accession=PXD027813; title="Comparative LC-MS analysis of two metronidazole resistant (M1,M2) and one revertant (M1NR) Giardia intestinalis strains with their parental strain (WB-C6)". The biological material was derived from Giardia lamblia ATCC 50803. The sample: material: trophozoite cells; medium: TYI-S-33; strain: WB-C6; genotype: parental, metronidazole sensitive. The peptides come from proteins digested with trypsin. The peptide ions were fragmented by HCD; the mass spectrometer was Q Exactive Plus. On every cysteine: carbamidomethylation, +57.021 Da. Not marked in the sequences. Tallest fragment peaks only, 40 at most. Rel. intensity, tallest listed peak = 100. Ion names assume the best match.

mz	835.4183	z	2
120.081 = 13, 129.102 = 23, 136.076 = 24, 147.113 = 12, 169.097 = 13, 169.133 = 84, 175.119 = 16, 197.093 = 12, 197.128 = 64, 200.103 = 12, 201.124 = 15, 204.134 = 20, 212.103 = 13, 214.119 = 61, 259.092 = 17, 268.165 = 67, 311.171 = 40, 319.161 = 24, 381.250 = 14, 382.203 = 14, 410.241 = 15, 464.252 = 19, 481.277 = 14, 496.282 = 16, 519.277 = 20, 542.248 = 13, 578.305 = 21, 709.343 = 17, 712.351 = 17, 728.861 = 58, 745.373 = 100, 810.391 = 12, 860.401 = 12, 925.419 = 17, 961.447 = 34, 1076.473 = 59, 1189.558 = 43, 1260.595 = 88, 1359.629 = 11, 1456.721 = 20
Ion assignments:
147.113 → y(1) +K
204.134 → y(2) +G
319.161 → y(3) +D
519.277 → y(5) +SI
745.373 → y(7) +PE
860.401 → y(8) +D
961.447 → y(9) +T
1076.473 → y(10) +D
1189.558 → y(11) +L
1260.595 → y(12) +A
1456.721 → y(14) +PV
728.861 → y(14)++
214.119 → b(2) +VN
311.171 → b(3) +P
410.241 → b(4) +V
481.277 → b(5) +A
129.102 → y(1)-H2O
197.093 → b(2)-NH3
464.252 → b(5)-NH3
169.133 → PV-CO internal
197.128 → PV internal
201.124 → SI internal
212.103 → NP internal
268.165 → PVA internal
381.250 → PVAL internal
542.248 → PESID internal
Proposed peptide: VNPVALDTDPESIDGK (very high)
Modifications: none
Monoisotopic mass: 1668.8206 Da
Share of listed intensity explained: 81%
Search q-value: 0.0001
Source protein: Ankyrin repeat protein 1 (GL50803_0017097, A0A644F3V6)
Observed mass: 1668.822 Da
Order taken from the database: V1-N2, P10-E11, S12-I13